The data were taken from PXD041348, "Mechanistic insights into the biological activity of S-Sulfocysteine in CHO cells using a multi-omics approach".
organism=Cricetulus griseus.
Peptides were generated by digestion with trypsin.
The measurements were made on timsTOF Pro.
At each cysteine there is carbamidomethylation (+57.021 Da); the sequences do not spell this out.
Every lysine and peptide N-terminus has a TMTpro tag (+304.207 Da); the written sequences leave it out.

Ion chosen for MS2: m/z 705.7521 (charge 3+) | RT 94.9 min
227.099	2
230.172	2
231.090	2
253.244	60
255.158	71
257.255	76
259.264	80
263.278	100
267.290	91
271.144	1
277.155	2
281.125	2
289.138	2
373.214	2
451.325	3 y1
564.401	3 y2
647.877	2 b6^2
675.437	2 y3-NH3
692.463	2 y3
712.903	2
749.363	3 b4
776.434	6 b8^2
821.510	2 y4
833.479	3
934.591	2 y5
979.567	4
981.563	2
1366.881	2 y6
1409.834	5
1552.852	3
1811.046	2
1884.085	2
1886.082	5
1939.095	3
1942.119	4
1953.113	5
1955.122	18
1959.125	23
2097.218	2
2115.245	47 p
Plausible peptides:
- AEEDKLEQIK - 0.90
Molecular formula: C75[13C]21H162N16[15N]6O29; Share of listed intensity explained: 11%; Backbone bonds with an ion: 6 of 9; Neutral mass: 2114.234 Da